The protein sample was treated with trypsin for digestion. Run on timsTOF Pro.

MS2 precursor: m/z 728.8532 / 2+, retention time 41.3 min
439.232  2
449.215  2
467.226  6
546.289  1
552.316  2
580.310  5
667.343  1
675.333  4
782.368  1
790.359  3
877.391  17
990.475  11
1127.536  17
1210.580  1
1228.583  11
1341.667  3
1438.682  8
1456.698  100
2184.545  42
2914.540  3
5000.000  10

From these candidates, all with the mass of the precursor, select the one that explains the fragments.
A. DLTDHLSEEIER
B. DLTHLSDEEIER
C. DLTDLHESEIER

Final answer: B, DLTHLSDEEIER.

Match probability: 0.99
Peaks accounted for: 439.232 a(4), 449.215 b(4)-H2O, 467.226 b(4), 546.289 y(4), 552.316 a(5), 580.310 b(5), 667.343 b(6), 675.333 y(5), 782.368 b(7), 790.359 y(6), 877.391 y(7), 990.475 y(8), 1127.536 y(9), 1210.580 y(10)-H2O, 1228.583 y(10), 1341.667 y(11), 1456.698 prec